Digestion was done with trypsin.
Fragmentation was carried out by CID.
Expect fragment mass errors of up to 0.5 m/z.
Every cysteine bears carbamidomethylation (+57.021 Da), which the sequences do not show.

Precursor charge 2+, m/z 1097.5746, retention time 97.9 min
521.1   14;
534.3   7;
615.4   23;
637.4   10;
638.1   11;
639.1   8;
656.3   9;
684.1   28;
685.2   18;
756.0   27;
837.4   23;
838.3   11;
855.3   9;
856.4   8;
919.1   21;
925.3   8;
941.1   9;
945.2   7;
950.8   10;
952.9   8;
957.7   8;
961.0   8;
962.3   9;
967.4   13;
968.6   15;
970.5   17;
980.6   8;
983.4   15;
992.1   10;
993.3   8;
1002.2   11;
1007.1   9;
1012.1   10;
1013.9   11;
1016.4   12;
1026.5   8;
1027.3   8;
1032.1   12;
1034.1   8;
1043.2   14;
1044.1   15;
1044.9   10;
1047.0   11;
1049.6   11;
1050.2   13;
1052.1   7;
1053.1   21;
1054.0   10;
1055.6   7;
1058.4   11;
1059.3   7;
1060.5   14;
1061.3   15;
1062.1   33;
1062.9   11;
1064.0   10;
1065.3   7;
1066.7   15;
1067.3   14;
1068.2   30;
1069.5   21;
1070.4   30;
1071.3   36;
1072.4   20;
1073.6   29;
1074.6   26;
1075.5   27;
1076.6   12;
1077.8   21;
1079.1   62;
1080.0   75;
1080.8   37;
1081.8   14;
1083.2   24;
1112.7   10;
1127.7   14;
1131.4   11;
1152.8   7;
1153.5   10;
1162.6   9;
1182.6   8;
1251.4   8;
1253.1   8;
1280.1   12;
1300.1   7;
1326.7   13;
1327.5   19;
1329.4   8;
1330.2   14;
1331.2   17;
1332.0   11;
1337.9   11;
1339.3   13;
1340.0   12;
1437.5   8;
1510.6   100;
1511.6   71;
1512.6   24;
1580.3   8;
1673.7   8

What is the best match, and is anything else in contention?
DLEYYPSGSIVDGLAAALLAR (99%)

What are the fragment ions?
521.1 -> b4 | 684.1 -> b5 | 756.0 -> y16 2+ | 837.4 -> y9-H2O or y17 2+ | 855.3 -> y9 | 919.1 -> y18 2+ | 925.3 -> b8 | 970.5 -> y10 | 983.4 -> y19 2+ | 1069.5 -> y11 | 1182.6 -> y12 | 1326.7 -> y14 | 1339.3 -> b12 | 1510.6 -> y16 | 1511.6 -> y16 isotope | 1673.7 -> y17

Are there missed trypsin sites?
Zero.

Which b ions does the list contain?
b4, b5, b8 and b12.